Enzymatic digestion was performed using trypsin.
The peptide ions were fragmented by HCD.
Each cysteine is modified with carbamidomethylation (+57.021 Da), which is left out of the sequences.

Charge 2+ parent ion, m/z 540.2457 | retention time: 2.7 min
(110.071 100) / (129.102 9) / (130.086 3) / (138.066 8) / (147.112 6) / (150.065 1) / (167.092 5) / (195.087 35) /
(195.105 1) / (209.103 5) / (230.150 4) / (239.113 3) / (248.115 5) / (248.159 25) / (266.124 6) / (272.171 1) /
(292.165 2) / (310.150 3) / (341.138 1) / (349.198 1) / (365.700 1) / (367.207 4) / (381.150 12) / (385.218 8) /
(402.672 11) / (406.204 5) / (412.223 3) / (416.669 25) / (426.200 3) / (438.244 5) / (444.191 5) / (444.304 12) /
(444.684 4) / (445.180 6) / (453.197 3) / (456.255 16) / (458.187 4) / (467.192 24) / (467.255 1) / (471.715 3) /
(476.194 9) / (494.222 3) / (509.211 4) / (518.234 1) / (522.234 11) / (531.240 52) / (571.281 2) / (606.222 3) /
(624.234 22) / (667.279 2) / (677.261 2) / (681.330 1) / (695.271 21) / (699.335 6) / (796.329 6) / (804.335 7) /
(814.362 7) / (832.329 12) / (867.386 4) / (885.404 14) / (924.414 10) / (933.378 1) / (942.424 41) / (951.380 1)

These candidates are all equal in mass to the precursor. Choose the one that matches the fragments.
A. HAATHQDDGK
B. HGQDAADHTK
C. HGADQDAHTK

The answer is C, HGADQDAHTK. b and y ions matched: 6 for A, 14 for B and 20 for C.

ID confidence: 0.99
Ions assigned:
* 110.071 = imm(H)
* 129.102 = y1-H2O
* 130.086 = y1-NH3
* 147.112 = y1
* 167.092 = a2
* 195.087 = b2
* 209.103 = internal AH
* 230.150 = y2-H2O
* 239.113 = internal HT
* 248.115 = b3-H2O
* 248.159 = y2
* 266.124 = b3
* 310.150 = internal AHT
* 367.207 = y3-H2O
* 381.150 = b4
* 385.218 = y3
* 416.669 = b8^2
* 438.244 = y4-H2O
* 456.255 = y4
* 458.187 = b9-H2O^2
* 467.192 = b9^2
* 471.715 = y9^2
* 509.211 = b5
* 531.240 = parent-H2O^2
* 571.281 = y5
* 606.222 = b6-H2O
* 624.234 = b6
* 667.279 = a7
* 677.261 = b7-H2O
* 681.330 = y6-H2O
* 695.271 = b7
* 699.335 = y6
* 804.335 = a8
* 814.362 = y7
* 832.329 = b8
* 867.386 = y8-H2O
* 885.404 = y8
* 924.414 = y9-H2O
* 933.378 = b9
* 942.424 = y9